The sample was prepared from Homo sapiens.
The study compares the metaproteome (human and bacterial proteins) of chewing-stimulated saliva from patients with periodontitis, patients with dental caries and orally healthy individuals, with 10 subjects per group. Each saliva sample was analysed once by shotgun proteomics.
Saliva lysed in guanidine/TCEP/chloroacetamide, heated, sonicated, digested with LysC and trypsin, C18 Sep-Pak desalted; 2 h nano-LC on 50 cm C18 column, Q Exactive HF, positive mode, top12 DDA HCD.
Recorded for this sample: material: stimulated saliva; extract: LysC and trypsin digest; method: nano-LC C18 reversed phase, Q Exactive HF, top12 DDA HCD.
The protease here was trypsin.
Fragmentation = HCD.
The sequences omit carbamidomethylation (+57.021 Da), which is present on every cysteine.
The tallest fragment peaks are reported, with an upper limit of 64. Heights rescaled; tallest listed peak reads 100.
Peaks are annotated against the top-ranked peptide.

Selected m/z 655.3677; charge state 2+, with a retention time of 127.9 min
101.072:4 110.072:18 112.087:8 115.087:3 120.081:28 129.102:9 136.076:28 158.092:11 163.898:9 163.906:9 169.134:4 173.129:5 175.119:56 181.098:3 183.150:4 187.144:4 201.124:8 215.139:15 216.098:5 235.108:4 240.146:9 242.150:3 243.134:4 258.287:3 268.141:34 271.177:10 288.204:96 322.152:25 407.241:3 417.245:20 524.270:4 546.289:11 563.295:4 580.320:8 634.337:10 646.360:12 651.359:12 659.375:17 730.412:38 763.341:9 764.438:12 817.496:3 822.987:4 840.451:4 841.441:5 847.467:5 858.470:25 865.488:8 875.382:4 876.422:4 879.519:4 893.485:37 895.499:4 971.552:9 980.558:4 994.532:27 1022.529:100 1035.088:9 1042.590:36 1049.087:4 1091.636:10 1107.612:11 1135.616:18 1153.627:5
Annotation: 175.119 -> y1, 288.204 -> y2, 417.245 -> y3, 546.289 -> y4, 659.375 -> y5, 730.412 -> y6, 858.470 -> y7, 971.552 -> y8, 1042.590 -> y9, 268.141 -> b2, 580.320 -> b5, 651.359 -> b6, 764.438 -> b7, 893.485 -> b8, 1022.529 -> b9, 1135.616 -> b10, 158.092 -> y1-NH3, 271.177 -> y2-NH3, 840.451 -> y7-H2O, 841.441 -> y7-NH3, 322.152 -> b3-NH3, 563.295 -> b5-NH3, 634.337 -> b6-NH3, 240.146 -> a2, 865.488 -> a8, 994.532 -> a9, 1107.612 -> a10, 646.360 -> parent-H2O(2+), 215.139 -> internal LE-CO, 242.150 -> internal LQ, 243.134 -> internal LE, 101.072 -> imm(Q), 112.087 -> imm(R-NH3)
Best hit: (-17.03)-QRALQALEELR
Match confidence: 99%
Close rivals: none
Modified residues: cyclisation to pyroglutamate on the N-terminus
Formula: C56H96N18O18
Source protein: Plectin (PLEC, Q15149)